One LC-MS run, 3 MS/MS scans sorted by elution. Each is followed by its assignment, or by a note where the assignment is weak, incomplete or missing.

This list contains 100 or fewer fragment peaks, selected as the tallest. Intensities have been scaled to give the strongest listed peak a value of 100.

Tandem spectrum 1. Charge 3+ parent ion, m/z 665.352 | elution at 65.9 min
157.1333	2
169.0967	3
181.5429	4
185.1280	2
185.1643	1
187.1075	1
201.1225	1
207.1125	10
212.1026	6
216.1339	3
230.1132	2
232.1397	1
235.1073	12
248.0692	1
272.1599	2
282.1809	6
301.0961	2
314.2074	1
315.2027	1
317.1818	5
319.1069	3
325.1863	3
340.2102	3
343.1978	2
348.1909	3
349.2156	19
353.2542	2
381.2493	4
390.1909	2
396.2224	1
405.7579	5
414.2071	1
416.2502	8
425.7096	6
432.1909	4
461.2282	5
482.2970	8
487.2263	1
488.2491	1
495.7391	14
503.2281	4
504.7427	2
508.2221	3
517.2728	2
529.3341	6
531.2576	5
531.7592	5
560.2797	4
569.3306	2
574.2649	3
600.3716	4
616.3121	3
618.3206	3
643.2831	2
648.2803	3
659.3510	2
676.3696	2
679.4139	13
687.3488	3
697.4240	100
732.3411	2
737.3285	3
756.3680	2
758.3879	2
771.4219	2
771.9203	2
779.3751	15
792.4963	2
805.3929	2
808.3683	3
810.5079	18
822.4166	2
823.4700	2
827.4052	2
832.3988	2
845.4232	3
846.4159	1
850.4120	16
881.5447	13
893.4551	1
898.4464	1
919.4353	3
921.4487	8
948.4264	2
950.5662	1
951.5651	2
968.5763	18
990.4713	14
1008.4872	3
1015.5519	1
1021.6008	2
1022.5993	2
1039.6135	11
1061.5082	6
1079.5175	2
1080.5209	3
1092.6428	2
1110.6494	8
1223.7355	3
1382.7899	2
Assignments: -
Leading candidate: unassigned

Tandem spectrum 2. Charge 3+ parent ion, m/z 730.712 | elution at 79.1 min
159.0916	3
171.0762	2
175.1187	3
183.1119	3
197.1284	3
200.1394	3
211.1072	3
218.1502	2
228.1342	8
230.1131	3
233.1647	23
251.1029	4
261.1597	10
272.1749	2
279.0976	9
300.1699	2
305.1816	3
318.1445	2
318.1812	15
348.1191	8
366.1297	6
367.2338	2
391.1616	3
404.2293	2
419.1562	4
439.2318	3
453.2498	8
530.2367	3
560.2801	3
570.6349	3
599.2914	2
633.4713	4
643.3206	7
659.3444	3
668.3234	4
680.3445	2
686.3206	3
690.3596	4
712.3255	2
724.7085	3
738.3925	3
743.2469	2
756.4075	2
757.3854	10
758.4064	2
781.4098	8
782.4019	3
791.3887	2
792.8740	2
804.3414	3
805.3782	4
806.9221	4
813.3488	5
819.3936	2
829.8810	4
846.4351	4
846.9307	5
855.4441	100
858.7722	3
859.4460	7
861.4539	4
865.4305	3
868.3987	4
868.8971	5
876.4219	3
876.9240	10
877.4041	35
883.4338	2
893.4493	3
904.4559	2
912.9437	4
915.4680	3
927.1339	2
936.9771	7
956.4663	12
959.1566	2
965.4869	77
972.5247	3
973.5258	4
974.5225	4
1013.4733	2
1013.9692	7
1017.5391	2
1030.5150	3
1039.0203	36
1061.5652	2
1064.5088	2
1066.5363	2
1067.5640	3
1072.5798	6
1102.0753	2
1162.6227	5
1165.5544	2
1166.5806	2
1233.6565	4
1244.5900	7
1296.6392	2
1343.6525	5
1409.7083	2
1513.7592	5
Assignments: -
Leading candidate: no peptide assigned

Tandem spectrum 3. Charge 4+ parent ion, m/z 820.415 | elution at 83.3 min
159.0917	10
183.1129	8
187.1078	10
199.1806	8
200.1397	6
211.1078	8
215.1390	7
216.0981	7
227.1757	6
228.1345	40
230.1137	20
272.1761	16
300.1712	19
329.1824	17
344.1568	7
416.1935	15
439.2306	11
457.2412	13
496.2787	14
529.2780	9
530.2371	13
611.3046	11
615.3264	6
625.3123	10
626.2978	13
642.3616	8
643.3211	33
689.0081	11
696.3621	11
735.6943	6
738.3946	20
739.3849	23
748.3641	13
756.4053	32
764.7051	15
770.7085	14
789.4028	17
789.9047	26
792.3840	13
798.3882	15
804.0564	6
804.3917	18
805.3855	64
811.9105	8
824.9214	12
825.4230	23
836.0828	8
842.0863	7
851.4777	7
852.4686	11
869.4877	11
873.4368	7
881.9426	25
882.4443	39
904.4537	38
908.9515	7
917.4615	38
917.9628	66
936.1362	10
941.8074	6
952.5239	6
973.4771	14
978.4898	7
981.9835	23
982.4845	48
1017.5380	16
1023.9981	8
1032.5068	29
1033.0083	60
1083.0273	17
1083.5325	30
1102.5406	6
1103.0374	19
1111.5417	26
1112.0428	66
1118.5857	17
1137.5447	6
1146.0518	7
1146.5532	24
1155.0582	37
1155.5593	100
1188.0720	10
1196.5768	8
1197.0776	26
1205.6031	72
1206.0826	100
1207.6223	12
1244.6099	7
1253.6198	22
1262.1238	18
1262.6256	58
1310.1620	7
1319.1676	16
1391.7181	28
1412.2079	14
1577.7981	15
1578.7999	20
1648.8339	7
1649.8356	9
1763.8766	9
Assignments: 496.2787: y4; 611.3046: y5; 748.3641: y6; 805.3855: y7; 904.4537: y8; 1017.5380: y9; 1118.5857: y10; 1391.7181: y12; 696.3621: y12^2; 1577.7981: y13; 789.4028: y13^2; 1648.8339: y14; 824.9214: y14^2; 881.9426: y15^2; 917.4615: y16^2; 981.9835: y17^2; 1032.5068: y18^2; 1083.0273: y19^2; 1111.5417: y20^2; 1155.0582: y21^2; 804.0564: y22^3; 1262.1238: y23^2; 228.1345: b2; 329.1824: b3; 457.2412: b4; 643.3211: b5; 756.4053: b6; 869.4877: b7; 873.4368: y15-NH3^2; 908.9515: y16-NH3^2; 973.4771: y17-NH3^2; 1023.9981: y18-NH3^2; 1102.5406: y20-H2O^2; 1103.0374: y20-NH3^2; 1146.0518: y21-H2O^2; 1146.5532: y21-NH3^2; 1196.5768: y22-H2O^2; 1197.0776: y22-NH3^2; 1253.6198: y23-NH3^2; 1310.1620: y24-NH3^2; 211.1078: b2-NH3; 439.2306: b4-H2O; 625.3123: b5-H2O; 626.2978: b5-NH3; 738.3946: b6-H2O; 739.3849: b6-NH3; 851.4777: b7-H2O; 852.4686: b7-NH3; 952.5239: b8-H2O; 200.1397: a2; 615.3264: a5; 199.1806: LL-CO internal; 215.1390: LT internal; 216.0981: NT internal; 227.1757: LL internal; 230.1137: TQ internal; 272.1761: WL-CO internal; 300.1712: WL internal; 344.1568: NTQ internal; 416.1935: TQW internal; 529.2780: TQWL internal; 530.2371: NTQW internal; 159.0917: Imm-W; 789.9047: y13^2+i; 825.4230: y14^2+i; 882.4443: y15^2+i; 917.9628: y16^2+i; 982.4845: y17^2+i; 1033.0083: y18^2+i; 1083.5325: y19^2+i; 1112.0428: y20^2+i; 1155.5593: y21^2+i; 1578.7999: y13+i; 1649.8356: y14+i
Leading candidate: INTQWLLTSGTTEANAWK[+58.0055]STLVGHDTFTK
How sure: leaning
Runners-up: nothing close

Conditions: The sample originates from Homo sapiens. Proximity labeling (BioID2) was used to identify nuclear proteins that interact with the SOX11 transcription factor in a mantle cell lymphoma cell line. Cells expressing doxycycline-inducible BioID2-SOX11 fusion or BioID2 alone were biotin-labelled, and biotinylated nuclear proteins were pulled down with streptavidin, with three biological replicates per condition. Sample details: strain: JVM2; material: nuclear protein extract; genotype: BioID2-SOX11 fusion; treatment: doxycycline 0.1 ug/mL and biotin 50 uM; time: 24 h; extract: streptavidin pull-down of biotinylated proteins. The proteins were cleaved with trypsin. MS instrument: Orbitrap Fusion Lumos | fragmentation: HCD.